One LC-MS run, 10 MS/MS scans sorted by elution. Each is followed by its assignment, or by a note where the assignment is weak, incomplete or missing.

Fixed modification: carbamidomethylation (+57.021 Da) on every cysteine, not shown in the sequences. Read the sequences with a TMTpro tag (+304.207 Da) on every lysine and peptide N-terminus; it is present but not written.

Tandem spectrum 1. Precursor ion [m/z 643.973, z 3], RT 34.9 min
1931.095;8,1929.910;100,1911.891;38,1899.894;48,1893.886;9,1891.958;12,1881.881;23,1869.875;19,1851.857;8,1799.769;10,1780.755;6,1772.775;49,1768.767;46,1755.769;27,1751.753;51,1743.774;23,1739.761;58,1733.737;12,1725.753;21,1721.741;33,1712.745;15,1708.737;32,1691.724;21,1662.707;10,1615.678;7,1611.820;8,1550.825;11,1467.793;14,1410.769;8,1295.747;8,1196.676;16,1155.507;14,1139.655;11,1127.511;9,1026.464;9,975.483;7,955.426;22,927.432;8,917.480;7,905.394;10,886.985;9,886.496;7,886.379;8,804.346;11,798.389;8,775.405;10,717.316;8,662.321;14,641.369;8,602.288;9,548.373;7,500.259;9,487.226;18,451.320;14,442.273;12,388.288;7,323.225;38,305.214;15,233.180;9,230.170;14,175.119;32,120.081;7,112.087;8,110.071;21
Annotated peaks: 175.119 [y1], 662.321 [y6], 775.405 [y7], 975.483 [y9], 442.273 [b1], 641.369 [b3], 955.426 [b5], 1026.464 [b6], 1155.507 [b7], 487.226 [y4-17], 927.432 [a5], 1127.511 [a7], 1929.910 [parent], 110.071 [imm H], 112.087 [imm R-17], 120.081 [imm F], 305.214 [whole tag]
Top candidate: HQAFEAELSANQSR with a calcium ion in place of two protons (+37.947 Da); the site is not settled (prob. 0.90)
Measured neutral mass: 1928.897 Da

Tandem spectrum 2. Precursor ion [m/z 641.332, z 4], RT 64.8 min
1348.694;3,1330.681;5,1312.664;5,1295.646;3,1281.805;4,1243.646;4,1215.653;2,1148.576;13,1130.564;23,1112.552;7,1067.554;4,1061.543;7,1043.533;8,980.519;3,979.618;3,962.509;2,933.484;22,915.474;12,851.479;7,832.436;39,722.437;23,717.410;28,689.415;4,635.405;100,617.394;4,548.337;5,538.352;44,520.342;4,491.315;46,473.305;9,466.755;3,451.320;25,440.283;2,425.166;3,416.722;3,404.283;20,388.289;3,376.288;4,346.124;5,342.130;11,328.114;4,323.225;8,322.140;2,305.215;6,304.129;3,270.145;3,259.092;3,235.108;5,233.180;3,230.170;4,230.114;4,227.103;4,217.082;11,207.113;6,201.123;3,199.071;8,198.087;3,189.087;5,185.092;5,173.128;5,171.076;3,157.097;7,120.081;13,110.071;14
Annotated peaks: 451.320 [y1], 538.352 [y2], 635.405 [y3], 722.437 [y4], 851.479 [y5], 980.519 [y6], 1067.554 [y7], 404.283 [b1], 491.315 [b2], 717.410 [b4], 832.436 [b5], 933.484 [b6], 1061.543 [b7], 1148.576 [b8], 1348.694 [b10], 520.342 [y2-18], 617.394 [y3-18], 962.509 [y6-18], 473.305 [b2-18], 915.474 [b6-18], 1043.533 [b7-18], 1130.564 [b8-18], 1243.646 [b9-18], 1330.681 [b10-18], 376.288 [a1], 689.415 [a4], 157.097 [int. SP-28], 173.128 [int. SL-28], 185.092 [int. SP], 189.087 [int. DT-28], 199.071 [int. DT-18], 201.123 [int. SL], 207.113 [int. SF-28], 217.082 [int. DT], 227.103 [int. PE], 230.114 [int. TQ], 235.108 [int. SF], 259.092 [int. EE], 304.129 [int. SFS-18], 322.140 [int. SFS], 328.114 [int. EDT-18], 342.130 [int. PED], 346.124 [int. EDT], 120.081 [imm F], 305.215 [whole tag]
Top candidate: VSPEDTQSLSFSEESPSK (prob. 0.99)
Molecular formula: C98[13C]14H178N22[15N]4O41 | Share of listed intensity explained: 88% | Backbone bonds with an ion: 15 of 17 | Measured neutral mass: 2561.299 Da

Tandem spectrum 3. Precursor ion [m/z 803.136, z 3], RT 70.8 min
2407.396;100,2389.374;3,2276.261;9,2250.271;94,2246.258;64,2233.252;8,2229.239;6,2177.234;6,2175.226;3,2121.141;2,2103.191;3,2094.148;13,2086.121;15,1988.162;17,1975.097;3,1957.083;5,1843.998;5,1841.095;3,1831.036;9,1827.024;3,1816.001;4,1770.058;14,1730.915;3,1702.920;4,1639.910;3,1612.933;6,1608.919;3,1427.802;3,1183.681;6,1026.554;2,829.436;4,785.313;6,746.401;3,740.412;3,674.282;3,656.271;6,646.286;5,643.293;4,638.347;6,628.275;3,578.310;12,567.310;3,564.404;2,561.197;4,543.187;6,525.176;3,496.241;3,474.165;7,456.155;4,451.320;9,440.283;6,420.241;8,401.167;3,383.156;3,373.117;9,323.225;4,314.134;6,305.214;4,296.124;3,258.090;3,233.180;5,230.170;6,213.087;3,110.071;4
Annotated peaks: no ion series assigned
Top candidate: unidentified
Measured neutral mass: 2406.386 Da

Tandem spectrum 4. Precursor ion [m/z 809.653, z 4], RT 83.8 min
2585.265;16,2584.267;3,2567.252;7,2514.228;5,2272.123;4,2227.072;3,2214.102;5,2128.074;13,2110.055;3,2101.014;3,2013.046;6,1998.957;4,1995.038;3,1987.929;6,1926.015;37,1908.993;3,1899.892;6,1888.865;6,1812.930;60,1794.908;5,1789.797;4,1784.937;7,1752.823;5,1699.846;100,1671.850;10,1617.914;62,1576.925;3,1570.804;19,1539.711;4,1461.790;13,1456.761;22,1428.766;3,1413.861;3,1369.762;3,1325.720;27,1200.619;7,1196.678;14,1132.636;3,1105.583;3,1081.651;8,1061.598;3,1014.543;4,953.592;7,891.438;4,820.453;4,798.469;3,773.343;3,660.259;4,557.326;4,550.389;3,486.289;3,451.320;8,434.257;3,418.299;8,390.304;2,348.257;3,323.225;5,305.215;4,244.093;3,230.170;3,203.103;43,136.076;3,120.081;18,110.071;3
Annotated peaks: 203.103 [y2], 434.257 [b1], 953.592 [b3], 1081.651 [b4], 1196.678 [b5], 1325.720 [b6], 1456.761 [b7], 1570.804 [b8], 1699.846 [b9], 1812.930 [b10], 1926.015 [b11], 2013.046 [b12], 2128.074 [b13], 2272.123 [b15], 2514.228 [b17], 2585.265 [b18], 1794.908 [b10-18], 1908.993 [b11-17], 1995.038 [b12-18], 2110.055 [b13-18], 2567.252 [b18-18], 1428.766 [a7], 1671.850 [a9], 1784.937 [a10], 244.093 [int. QN(deam)], 120.081 [imm F], 305.215 [whole tag]
Top candidate: ESKQN(deam)EMNELISDSGQNAITSFPS (prob. 0.98)
Molecular formula: C124[13C]14H221N31[15N]4O51S | Share of listed intensity explained: 68% | Backbone bonds with an ion: 16 of 23 | Measured neutral mass: 3234.583 Da

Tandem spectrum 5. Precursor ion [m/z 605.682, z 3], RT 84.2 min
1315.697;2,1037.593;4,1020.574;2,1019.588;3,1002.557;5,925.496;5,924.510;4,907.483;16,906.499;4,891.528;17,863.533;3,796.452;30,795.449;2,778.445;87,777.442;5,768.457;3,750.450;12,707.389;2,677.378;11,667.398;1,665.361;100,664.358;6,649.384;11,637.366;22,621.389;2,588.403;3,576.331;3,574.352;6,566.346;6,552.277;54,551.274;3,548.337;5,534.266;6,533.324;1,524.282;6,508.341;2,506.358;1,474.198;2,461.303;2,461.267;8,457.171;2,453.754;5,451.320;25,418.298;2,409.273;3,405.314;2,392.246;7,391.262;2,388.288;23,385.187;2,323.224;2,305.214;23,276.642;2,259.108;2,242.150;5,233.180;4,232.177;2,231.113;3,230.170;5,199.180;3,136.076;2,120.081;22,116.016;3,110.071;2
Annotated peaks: 451.320 [y1], 566.346 [y2], 649.384 [y3], 796.452 [y4], 924.510 [y5], 1037.593 [y6], 392.246 [b1], 552.277 [b2], 665.361 [b3], 778.445 [b4], 891.528 [b5], 1019.588 [b6], 548.337 [y2-18], 906.499 [y5-18], 907.483 [y5-17], 453.754 [y5-18^2], 1020.574 [y6-17], 534.266 [b2-18], 1002.557 [b6-17], 524.282 [a2], 637.366 [a3], 750.450 [a4], 863.533 [a5], 231.113 [int. FT(-h2o)], 242.150 [int. LQ], 474.198 [int. QFT(-h2o)D], 120.081 [imm F], 305.214 [whole tag]
Top candidate: SCLLLQFT(-h2o)DK (prob. 0.80)
Measured neutral mass: 1814.024 Da

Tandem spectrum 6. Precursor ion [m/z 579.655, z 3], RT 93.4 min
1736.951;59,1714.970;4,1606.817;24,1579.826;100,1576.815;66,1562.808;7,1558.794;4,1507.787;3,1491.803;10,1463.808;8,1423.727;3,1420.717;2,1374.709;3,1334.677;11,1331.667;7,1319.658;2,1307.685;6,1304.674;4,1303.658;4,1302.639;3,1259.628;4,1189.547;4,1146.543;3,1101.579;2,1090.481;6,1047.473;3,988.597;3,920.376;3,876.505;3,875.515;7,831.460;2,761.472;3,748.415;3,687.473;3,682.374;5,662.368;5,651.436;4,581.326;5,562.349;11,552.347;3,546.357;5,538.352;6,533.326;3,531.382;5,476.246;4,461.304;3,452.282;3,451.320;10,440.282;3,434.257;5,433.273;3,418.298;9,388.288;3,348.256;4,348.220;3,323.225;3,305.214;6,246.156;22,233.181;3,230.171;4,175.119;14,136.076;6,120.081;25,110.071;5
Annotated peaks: 175.119 [y1], 246.156 [y2], 476.246 [y4], 1319.658 [y11], 418.298 [b1], 531.382 [b2], 687.473 [b4], 1491.803 [b10], 920.376 [y7-17], 1090.481 [y9-17], 1189.547 [y10-17], 1302.639 [y11-17], 1463.808 [a10], 1736.951 [parent], 120.081 [imm F], 136.076 [imm Y], 305.214 [whole tag]
Top candidate: IIVGLFYETEAR + a sodium ion in place of a proton (+21.982 Da) (site open) (prob. 0.90)
Measured neutral mass: 1735.943 Da

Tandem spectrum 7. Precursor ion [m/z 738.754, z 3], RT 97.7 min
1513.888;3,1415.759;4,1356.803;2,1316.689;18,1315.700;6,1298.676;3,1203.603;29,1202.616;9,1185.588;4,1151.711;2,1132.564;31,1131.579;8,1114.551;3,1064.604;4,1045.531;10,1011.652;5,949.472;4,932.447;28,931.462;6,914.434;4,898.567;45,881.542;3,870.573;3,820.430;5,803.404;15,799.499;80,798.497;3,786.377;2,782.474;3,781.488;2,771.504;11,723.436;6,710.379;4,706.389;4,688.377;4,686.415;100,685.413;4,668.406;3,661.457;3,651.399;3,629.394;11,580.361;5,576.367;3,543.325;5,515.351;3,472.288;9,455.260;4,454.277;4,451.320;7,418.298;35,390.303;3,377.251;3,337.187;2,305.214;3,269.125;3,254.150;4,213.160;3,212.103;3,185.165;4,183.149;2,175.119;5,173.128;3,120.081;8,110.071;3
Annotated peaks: no ion series assigned
Top candidate: unidentified
Measured neutral mass: 2213.240 Da

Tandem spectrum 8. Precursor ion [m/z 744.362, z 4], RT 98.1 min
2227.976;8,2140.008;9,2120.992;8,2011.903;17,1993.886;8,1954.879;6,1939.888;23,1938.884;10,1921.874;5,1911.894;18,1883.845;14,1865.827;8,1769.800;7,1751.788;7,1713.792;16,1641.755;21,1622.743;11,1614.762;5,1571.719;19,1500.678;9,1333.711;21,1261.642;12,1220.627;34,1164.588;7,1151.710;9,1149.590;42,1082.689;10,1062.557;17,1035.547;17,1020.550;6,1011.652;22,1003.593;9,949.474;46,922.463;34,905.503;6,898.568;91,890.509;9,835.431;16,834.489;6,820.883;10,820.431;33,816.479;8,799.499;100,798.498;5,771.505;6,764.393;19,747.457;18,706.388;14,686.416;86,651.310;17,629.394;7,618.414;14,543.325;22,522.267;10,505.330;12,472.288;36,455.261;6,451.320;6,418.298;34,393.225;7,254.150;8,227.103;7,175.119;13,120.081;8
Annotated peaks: 175.119 [y1], 393.225 [y3], 522.267 [y4], 651.310 [y5], 764.393 [y6], 835.431 [y7], 922.463 [y8], 1035.547 [y9], 1164.588 [y10], 1261.642 [y11], 1769.800 [y17], 1883.845 [y18], 1954.879 [y19], 2011.903 [y20], 2227.976 [y22], 418.298 [b1], 505.330 [b2], 618.414 [b3], 747.457 [b4], 834.489 [b5], 1020.550 [b7], 1500.678 [b12], 1571.719 [b13], 1713.792 [b15], 1939.888 [b17], 2140.008 [b19], 1751.788 [y17-18], 1865.827 [y18-18], 1993.886 [y20-18], 816.479 [b5-18], 1921.874 [b17-18], 1911.894 [a17], 120.081 [imm F]
Top candidate: LSLESEGANEGAAAAPELSALEEAFR with a calcium ion in place of two protons (+37.947 Da); the site is not settled (prob. 0.90)
Measured neutral mass: 2973.419 Da

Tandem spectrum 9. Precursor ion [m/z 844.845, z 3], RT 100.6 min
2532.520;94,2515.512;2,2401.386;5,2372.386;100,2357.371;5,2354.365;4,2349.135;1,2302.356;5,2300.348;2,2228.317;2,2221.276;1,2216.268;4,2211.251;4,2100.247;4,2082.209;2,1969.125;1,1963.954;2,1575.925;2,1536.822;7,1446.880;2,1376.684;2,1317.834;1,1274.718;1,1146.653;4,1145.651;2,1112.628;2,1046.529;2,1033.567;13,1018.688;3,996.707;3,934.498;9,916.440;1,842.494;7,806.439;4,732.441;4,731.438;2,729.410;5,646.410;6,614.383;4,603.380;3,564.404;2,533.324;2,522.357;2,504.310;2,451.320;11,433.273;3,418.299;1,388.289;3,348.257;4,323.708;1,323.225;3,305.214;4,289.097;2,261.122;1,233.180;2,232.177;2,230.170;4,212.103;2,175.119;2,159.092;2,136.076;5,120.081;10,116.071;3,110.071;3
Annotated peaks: 451.320 [y1], 564.404 [y2], 996.707 [y3], 1317.834 [y6], 1446.880 [y7], 1575.925 [y8], 2100.247 [y13], 433.273 [b1], 504.310 [b2], 603.380 [b3], 731.438 [b4], 1536.822 [b11], 1969.125 [b12], 2082.209 [b13], 2532.520 [parent], 305.214 [whole tag]
Top candidate: QAVQILEELADKLK with a sodium ion in place of a proton (+21.982 Da); the site is not settled (prob. 0.40)
Measured neutral mass: 2531.513 Da

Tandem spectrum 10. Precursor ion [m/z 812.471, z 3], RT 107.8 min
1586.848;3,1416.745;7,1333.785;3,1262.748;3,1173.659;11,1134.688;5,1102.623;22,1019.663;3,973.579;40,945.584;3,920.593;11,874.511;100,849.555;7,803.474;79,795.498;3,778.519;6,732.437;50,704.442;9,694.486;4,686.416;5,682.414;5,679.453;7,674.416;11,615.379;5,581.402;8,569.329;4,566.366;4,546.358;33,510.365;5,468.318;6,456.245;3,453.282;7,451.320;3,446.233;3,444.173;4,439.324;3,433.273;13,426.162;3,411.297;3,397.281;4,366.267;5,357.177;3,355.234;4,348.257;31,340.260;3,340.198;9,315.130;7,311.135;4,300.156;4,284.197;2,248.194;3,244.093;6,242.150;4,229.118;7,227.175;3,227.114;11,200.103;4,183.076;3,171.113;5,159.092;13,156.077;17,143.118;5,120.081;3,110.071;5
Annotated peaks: 156.077 [y1], 227.114 [y2], 340.198 [y3], 453.282 [y4], 566.366 [y5], 679.453 [y6], 778.519 [y7], 849.555 [y8], 920.593 [y9], 1019.663 [y10], 1134.688 [y11], 1262.748 [y12], 1333.785 [y13], 433.273 [b1], 546.358 [b2], 732.437 [b3], 803.474 [b4], 874.511 [b5], 973.579 [b6], 1102.623 [b7], 1173.659 [b8], 1416.745 [b10], 1586.848 [b12], 704.442 [a3], 945.584 [a6], 143.118 [int. AV-28], 171.113 [int. AV], 200.103 [int. AQ], 227.175 [int. LL], 229.118 [int. VE], 242.150 [int. AAV], 244.093 [int. QD], 284.197 [int. AVL], 300.156 [int. AVE], 315.130 [int. AQD], 340.260 [int. LLL], 355.234 [int. AAVL], 357.177 [int. DVAA], 397.281 [int. AVLL], 411.297 [int. LLLA], 444.173 [int. EAQD], 110.071 [imm H], 159.092 [imm W]
Top candidate: QLWAAVEAQDVAAVLLLLAH (prob. 0.99)
Molecular formula: C107[13C]7H184N26[15N]2O30 | Share of listed intensity explained: 82% | Backbone bonds with an ion: 19 of 19 | Measured neutral mass: 2434.391 Da

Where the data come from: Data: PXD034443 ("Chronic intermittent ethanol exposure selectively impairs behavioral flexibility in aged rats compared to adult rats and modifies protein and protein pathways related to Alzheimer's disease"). Species sampled: Rattus norvegicus. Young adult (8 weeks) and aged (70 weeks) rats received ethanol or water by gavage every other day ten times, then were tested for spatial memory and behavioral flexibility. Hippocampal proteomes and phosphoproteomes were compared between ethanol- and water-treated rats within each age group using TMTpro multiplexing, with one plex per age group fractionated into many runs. Proteolytic enzyme: trypsin. The mass spectrometer used for acquisition was Q Exactive HF.